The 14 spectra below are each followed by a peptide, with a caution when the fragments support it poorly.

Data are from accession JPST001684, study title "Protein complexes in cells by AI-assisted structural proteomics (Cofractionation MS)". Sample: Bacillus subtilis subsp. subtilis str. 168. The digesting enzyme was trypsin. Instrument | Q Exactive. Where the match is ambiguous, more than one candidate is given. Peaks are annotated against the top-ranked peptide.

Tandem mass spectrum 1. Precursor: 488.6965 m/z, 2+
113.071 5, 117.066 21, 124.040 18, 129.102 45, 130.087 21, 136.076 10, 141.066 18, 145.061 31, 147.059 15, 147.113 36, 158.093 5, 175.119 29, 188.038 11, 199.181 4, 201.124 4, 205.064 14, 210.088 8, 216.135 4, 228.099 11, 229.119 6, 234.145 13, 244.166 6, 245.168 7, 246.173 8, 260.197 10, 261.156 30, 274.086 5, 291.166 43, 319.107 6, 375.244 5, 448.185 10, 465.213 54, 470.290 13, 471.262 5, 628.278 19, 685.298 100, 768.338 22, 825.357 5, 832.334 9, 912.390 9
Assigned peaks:
* 685.298 = y6
* 465.213 = y4
* 129.102 = y1-H2O
* 291.166 = y3
* 147.113 = y1
* 145.061 = b2
* 768.338 = y7-CH4SO
* 130.087 = y1-NH3
* 117.066 = a2
* 628.278 = y5
* 205.064 = internal-GM[+15.9949]
* 234.145 = y2
* 228.099 = b3-CH4SO
* 136.076 = immonium Y
* 448.185 = y4-NH3
* 832.334 = y7
* 319.107 = internal-C[+71.0371]GS
* 825.357 = y8-CH4SO
* 274.086 = b3-H2O
* 216.135 = y2-H2O
What it could be:
#1 SGM[+15.9949]GYC[+71.0371]GSK, very likely, 90%

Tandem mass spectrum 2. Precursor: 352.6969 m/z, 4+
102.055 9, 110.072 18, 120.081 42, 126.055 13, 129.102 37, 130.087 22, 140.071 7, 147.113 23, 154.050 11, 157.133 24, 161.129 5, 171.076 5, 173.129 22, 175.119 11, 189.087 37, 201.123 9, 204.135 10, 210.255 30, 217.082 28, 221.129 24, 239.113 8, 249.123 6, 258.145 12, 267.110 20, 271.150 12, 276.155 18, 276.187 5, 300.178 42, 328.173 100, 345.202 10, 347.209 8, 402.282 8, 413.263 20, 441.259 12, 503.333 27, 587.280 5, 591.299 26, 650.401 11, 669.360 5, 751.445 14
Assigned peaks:
* 328.173 = b4
* 300.178 = a4
* 120.081 = immonium F
* 129.102 = y1-H2O
* 503.333 = y4
* 221.129 = b5 2+
* 147.113 = y1
* 130.087 = y1-NH3
* 413.263 = a5
* 751.445 = y6
* 271.150 = b3
* 441.259 = b5
* 258.145 = internal-GIS
* 650.401 = y5
* 102.055 = immonium E
* 402.282 = y3
What it could be:
#1 RGGGISETFTVRK, near certain, 99%

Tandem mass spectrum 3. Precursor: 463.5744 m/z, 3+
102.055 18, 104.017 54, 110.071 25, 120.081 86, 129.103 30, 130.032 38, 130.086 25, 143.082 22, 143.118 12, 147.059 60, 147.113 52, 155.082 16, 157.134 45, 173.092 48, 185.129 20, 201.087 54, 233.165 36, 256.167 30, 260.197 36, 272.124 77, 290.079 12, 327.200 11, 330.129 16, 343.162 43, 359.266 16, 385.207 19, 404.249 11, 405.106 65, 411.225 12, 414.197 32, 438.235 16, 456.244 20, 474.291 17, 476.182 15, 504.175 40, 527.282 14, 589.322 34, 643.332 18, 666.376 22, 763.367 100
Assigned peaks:
* 763.367 = y6
* 272.124 = b3
* 405.106 = internal-C[+71.0371]DD
* 201.087 = b2
* 147.113 = y1
* 173.092 = a2
* 504.175 = internal-VC[+71.0371]DD
* 260.197 = y2
* 589.322 = y5
* 129.103 = y1-H2O
* 256.167 = internal-AIA
* 130.086 = y1-NH3
* 456.244 = b5
* 385.207 = b4
* 102.055 = immonium E
* 474.291 = y4
* 330.129 = internal-DDV
* 438.235 = b5-H2O
* 359.266 = y3
* 527.282 = b6
* 327.200 = internal-AIAA
What it could be:
#1 AEAIAAVC[+71.0371]DDVLK, very likely, 90%

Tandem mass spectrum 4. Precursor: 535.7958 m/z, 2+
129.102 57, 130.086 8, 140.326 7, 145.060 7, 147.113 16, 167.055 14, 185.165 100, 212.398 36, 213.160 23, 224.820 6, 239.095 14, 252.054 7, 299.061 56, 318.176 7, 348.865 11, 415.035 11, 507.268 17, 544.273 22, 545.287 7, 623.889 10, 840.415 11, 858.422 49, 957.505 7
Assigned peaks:
* 185.165 = a2
* 129.102 = y1-H2O
* 858.422 = y8
* 213.160 = b2
* 544.273 = y5
* 147.113 = y1
* 840.415 = y8-H2O
* 130.086 = y1-NH3
* 957.505 = y9
* 318.176 = y3
What it could be:
#1 IVGEKPEGNK, near certain, 99%

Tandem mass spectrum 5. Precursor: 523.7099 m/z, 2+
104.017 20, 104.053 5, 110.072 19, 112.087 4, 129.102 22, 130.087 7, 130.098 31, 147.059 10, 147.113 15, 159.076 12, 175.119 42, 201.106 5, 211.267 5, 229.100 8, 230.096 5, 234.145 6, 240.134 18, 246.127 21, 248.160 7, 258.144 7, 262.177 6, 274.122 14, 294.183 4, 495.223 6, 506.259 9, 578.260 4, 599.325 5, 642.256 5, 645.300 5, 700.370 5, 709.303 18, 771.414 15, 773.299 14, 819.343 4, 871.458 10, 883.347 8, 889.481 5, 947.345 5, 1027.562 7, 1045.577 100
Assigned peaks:
* 129.102 = y1-H2O
* 246.127 = a2
* 709.303 = y6-CH4SO
* 147.113 = y1
* 274.122 = b2
* 773.299 = y6
* 883.347 = y7-CH4SO
* 130.087 = y1-NH3
* 495.223 = y4
* 234.145 = y2
* 642.256 = y5
* 947.345 = y7
* 104.053 = immonium M
* 578.260 = y5-CH4SO
What it could be:
#1 VC[+71.0371]MM[+15.9949]NM[+15.9949]SK, very likely, 85%

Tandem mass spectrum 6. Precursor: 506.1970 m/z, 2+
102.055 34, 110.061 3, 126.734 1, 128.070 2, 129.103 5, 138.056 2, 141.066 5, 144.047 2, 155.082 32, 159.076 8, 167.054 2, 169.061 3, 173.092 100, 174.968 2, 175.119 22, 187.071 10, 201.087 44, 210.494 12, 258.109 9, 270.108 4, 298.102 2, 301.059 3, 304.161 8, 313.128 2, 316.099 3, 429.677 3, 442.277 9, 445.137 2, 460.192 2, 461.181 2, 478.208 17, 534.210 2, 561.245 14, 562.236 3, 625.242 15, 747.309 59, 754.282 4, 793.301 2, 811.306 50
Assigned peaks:
* 173.092 = a2
* 747.309 = y6-CH4SO
* 811.306 = y6
* 201.087 = b2
* 102.055 = immonium E
* 175.119 = y1
* 478.208 = y3
* 625.242 = y4
* 561.245 = y4-CH4SO
* 187.071 = internal-EG
* 258.109 = b3
* 304.161 = y2
* 159.076 = internal-EG-CO
* 754.282 = y5
* 169.061 = internal-EG-H2O
* 461.181 = y3-NH3
* 793.301 = y6-H2O
* 460.192 = y3-H2O
* 313.128 = y4 2+
What it could be:
#1 AEGEM[+15.9949]C[+71.0371]ER, very likely, 90%

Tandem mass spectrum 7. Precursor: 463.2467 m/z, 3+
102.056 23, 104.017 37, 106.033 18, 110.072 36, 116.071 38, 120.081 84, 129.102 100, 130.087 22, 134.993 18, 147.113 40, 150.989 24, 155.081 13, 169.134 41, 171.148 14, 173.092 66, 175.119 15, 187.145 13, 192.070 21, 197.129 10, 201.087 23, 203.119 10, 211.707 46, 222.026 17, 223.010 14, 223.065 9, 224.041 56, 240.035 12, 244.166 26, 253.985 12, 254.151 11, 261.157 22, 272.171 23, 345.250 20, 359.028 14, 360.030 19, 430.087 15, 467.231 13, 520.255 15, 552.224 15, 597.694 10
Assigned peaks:
* 129.102 = y1-H2O
* 173.092 = a2
* 147.113 = y1
* 244.166 = y4 2+
* 102.056 = immonium E
* 201.087 = b2
* 261.157 = y2
* 130.087 = y1-NH3
What it could be:
#1 AEPVGC[+71.0371]TATILNK, very likely, 90%

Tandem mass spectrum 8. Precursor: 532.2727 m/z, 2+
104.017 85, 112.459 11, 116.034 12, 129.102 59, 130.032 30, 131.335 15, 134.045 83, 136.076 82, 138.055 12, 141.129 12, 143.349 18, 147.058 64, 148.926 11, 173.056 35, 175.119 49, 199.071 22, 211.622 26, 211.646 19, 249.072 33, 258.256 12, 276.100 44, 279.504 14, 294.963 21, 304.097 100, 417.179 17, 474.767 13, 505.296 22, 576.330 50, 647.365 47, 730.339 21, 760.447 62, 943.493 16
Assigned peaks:
* 304.097 = b2
* 147.058 = a1
* 760.447 = y7
* 576.330 = y5
* 175.119 = y1
* 647.365 = y6
* 276.100 = a2
* 505.296 = y4
* 417.179 = b3
What it could be:
#1 C[+71.0371]ELAAAMKR, very likely, 90%

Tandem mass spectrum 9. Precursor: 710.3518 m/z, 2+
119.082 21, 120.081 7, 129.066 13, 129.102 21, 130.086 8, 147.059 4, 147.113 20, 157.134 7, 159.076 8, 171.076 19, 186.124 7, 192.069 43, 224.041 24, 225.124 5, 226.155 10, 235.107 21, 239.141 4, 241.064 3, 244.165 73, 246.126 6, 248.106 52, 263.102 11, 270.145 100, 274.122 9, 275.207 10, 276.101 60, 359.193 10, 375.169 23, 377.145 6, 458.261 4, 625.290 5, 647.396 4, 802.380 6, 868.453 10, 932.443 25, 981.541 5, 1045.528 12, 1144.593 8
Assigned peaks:
* 244.165 = y2
* 276.101 = b2
* 248.106 = a2
* 932.443 = y9
* 375.169 = b3
* 129.102 = y1-H2O
* 147.113 = y1
* 1045.528 = y10
* 226.155 = y2-H2O
* 359.193 = y3
* 868.453 = y9-CH4SO
* 274.122 = internal-C[+71.0371]V
* 1144.593 = y11
* 130.086 = y1-NH3
* 246.126 = internal-C[+71.0371]V-CO
* 981.541 = y10-CH4SO
* 458.261 = y4
What it could be:
#1 TC[+71.0371]VIGNGM[+15.9949]VVDPK, very likely, 90%

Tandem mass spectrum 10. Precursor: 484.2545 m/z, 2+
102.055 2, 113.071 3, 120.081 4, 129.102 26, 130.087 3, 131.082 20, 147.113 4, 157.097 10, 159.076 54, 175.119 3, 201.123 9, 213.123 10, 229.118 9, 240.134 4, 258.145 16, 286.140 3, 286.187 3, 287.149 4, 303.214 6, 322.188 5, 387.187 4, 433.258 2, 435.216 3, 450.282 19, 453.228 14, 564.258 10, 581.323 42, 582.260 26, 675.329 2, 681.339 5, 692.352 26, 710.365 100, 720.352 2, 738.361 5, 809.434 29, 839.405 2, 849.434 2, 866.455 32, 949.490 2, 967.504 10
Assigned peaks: none
What it could be: not identified

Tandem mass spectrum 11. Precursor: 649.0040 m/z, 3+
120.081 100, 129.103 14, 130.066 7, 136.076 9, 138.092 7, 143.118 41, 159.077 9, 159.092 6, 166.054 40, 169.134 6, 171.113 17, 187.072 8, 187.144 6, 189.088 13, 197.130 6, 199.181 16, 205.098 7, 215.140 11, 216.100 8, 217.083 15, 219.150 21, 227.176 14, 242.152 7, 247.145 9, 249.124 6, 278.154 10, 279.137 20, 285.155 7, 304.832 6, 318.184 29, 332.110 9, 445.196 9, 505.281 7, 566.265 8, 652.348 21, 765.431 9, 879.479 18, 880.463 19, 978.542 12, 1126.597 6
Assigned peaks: none
What it could be: unknown

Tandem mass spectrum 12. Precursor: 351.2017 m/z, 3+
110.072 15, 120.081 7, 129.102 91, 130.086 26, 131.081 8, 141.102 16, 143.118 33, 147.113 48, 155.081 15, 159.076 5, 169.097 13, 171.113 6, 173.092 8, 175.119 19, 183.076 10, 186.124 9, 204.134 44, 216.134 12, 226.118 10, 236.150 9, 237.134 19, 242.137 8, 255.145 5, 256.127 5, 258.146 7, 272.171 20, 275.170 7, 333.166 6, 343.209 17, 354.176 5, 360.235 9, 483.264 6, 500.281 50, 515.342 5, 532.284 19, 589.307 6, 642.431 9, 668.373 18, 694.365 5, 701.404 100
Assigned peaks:
* 129.102 = y1-H2O
* 500.281 = y4
* 147.113 = y1
* 130.086 = y1-NH3
* 668.373 = y6
* 141.102 = a2
* 169.097 = b2
* 258.146 = y2-NH3
* 275.170 = y2
* 354.176 = internal-PQQ
* 256.127 = b3
What it could be:
#1 PASKPAPQQK, very likely, 90%

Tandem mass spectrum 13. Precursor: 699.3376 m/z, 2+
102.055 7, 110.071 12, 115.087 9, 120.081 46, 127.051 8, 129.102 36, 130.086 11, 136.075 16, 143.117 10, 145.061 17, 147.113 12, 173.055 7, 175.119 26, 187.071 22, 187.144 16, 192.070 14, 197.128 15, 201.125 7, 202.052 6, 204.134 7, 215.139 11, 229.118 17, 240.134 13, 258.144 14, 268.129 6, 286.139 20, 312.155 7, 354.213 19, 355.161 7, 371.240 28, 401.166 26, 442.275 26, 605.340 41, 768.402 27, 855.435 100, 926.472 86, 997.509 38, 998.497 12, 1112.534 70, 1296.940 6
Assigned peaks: none
What it could be: unassigned

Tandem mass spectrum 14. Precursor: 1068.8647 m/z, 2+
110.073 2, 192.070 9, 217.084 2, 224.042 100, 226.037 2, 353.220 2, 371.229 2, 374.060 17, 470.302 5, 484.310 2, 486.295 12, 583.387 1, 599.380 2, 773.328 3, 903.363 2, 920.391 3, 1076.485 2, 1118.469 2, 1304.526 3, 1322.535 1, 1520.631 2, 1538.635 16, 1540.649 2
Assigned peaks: none
What it could be: no reliable match